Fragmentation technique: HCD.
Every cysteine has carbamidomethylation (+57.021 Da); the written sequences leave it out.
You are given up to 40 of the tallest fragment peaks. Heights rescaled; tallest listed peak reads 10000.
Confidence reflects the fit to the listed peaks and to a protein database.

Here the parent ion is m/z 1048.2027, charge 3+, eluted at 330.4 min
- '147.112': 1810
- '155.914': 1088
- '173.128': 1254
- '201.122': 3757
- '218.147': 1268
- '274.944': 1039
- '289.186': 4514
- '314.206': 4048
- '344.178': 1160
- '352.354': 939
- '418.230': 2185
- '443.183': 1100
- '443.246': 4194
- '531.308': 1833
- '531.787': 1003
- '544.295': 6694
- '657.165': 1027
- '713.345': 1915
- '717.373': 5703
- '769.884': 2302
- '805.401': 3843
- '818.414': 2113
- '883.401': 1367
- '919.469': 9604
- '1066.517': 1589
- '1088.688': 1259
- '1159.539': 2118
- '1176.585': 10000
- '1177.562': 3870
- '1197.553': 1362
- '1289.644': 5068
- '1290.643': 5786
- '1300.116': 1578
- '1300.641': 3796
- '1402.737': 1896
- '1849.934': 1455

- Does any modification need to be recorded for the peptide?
  No, there is none to report.

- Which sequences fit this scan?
  SLIETPANGTGPSEALAMLLQETTGELEAAK - 0.99

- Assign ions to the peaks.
  y1	147.11
a2	173.13
b2	201.12
y2	218.15
y3	289.19
b3	314.21
int. IET	344.18
y4	418.23
b4	443.25
y5	531.31
b5	544.30
y7	717.37
y8	818.41
y9	919.47
y11-NH3	1159.54
y11	1176.59
y12	1289.64
y12 isotope	1290.64
y13	1402.74

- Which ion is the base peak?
  The ion at m/z 1176.585 is y11, corresponding to the last 11 residues (QETTGELEAAK), charge 1+.

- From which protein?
  Signal transducer and activator of transcription 6 (STAT6, P42226), residues 164 to 194.